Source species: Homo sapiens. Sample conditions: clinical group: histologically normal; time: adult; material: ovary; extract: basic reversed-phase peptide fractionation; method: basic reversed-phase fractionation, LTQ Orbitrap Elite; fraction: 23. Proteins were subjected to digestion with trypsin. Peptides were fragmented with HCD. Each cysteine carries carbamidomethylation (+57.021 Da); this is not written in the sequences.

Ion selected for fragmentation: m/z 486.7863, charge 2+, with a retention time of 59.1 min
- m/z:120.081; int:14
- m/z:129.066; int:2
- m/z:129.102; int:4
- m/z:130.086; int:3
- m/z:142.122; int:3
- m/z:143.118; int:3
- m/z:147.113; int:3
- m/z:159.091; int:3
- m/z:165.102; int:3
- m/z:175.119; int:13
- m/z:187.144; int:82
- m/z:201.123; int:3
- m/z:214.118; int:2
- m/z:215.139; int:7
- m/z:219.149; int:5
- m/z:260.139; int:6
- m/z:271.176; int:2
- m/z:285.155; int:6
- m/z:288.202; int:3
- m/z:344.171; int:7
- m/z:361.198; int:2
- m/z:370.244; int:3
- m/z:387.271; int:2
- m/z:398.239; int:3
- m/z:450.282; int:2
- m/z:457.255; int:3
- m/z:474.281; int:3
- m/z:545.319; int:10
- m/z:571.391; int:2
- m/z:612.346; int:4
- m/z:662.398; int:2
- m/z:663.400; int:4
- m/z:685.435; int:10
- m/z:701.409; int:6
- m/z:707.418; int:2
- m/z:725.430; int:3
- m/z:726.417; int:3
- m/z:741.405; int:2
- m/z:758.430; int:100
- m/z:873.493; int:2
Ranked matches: {"TIGGVALWR": "99%"}
Elemental formula: C45H73N13O11
Precursor mass error: +2.9 ppm
Matched intensity: 72%
Bonds covered: 6 of 8
Protein's organism: Homo sapiens
Fragment assignments: 159.09 is immonium W; 175.12 is y1; 187.14 is a2; 214.12 is GGV internal; 215.14 is b2; 285.16 is GGVA internal; 344.17 is y2-NH3; 361.20 is y2; 457.26 is y3-NH3; 474.28 is y3; 545.32 is y4; 701.41 is y6; 741.41 is y7-NH3; 758.43 is y7